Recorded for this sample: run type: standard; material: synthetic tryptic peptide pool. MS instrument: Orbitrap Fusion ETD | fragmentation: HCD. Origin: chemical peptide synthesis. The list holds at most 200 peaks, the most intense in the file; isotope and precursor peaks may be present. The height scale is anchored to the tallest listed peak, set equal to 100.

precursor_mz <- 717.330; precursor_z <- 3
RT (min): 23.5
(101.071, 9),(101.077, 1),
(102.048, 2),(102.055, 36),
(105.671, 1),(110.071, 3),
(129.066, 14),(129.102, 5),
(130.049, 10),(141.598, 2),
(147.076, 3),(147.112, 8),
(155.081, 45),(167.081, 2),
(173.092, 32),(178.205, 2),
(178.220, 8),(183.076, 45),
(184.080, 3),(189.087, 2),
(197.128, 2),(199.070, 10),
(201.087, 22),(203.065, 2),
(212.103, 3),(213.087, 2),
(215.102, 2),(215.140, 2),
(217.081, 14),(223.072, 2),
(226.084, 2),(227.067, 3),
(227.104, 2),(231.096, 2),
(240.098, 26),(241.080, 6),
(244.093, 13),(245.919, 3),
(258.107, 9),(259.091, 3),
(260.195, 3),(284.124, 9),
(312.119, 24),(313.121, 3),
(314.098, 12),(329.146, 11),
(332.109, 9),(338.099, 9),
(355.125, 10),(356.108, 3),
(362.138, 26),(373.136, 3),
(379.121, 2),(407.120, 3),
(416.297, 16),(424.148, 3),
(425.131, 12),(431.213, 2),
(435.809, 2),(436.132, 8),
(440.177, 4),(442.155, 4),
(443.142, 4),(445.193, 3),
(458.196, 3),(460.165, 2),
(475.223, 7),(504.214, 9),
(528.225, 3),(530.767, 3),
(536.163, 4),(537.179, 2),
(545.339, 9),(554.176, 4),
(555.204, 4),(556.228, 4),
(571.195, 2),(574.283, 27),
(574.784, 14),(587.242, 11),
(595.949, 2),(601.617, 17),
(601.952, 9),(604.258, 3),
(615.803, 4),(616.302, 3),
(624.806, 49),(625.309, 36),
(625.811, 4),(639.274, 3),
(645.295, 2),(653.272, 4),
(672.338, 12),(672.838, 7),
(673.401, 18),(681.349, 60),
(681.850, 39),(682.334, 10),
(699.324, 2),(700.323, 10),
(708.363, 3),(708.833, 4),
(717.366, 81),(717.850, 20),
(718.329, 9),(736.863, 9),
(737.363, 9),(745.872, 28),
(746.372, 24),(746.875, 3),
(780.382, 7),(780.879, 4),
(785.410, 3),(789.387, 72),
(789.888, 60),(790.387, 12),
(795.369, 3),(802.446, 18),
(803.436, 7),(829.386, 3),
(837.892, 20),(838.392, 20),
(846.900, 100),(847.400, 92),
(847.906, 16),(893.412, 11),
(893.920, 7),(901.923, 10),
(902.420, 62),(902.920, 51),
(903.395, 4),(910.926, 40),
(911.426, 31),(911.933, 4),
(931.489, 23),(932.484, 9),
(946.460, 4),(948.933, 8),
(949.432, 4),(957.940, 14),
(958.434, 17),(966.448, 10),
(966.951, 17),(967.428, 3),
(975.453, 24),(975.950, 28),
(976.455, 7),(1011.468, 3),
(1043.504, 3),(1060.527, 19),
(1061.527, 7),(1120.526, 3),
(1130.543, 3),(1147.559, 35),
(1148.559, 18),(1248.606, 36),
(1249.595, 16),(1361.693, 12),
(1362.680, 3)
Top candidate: EAEQDSELTSEEEQERLK
Confidence: 0.99
PTMs: none
Molecular formula: C86H140N24O40
Bond coverage: 16 of 17
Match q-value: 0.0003
Order taken from the database: E1-A2
Marked peaks: 101.071: imm Q; 102.055: a1; 129.102: y1-H2O; 147.112: y1; 173.092: a2; 183.076: b2-H2O; 184.080: b2-H2O iso1; 189.087: TS internal; 197.128: LT-H2O internal; 199.070: SE-H2O internal; 201.087: b2; 203.065: DS internal; 215.140: LT internal; 217.081: SE internal; 231.096: EE-CO internal; 240.098: EQ-H2O internal; 241.080: EE-H2O internal; 244.093: QD internal; 258.107: EQ internal; 259.091: EE internal; 260.195: y2; 312.119: b3-H2O; 313.121: b3-H2O iso1; 314.098: DSE-H2O internal; 329.146: AEQ internal; 332.109: DSE internal; 355.125: EQD-H2O internal; 373.136: EQD internal; 416.297: y3; 431.213: SELT internal; 440.177: b4-H2O; 445.193: DSEL internal; 460.165: EQDS internal; 530.767: y8 2+; 545.339: y4; 555.204: b5-H2O; 574.283: y9 2+; 574.784: y9 2+ iso1; 615.803: y10-H2O 2+; 616.302: y10-H2O 2+ iso1; 624.806: y10 2+; 625.309: y10 2+ iso1; 625.811: y10 2+ iso2; 672.338: y11-H2O 2+; 672.838: y11-H2O 2+ iso1; 673.401: y5; 681.349: y11 2+; 681.850: y11 2+ iso1; 736.863: y12-H2O 2+; 737.363: y12-H2O 2+ iso1; 745.872: y12 2+; 746.372: y12 2+ iso1; 746.875: y12 2+ iso2; 780.382: y13-H2O 2+; 780.879: y13-H2O 2+ iso1; 785.410: y6-NH3; 789.387: y13 2+; 789.888: y13 2+ iso1; 790.387: y13 2+ iso2; 802.446: y6; 803.436: y6 iso1; 837.892: y14-H2O 2+; 838.392: y14-H2O 2+ iso1; 846.900: y14 2+; 847.400: y14 2+ iso1; 847.906: y14 2+ iso2; 901.923: y15-H2O 2+; 902.420: y15-NH3 2+; 902.920: y15-NH3 2+ iso1; 910.926: y15 2+; 911.426: y15 2+ iso1; 911.933: y15 2+ iso2; 931.489: y7; 932.484: y7 iso1; 966.448: y16-H2O 2+; 966.951: y16-H2O 2+ iso1; 975.453: y16 2+; 975.950: y16 2+ iso1; 976.455: y16 2+ iso2; 1043.504: y8-NH3; 1060.527: y8; 1061.527: y8 iso1; 1130.543: y9-NH3; 1147.559: y9; 1148.559: y9 iso1; 1248.606: y10; 1249.595: y10 iso1; 1361.693: y11; 1362.680: y11 iso1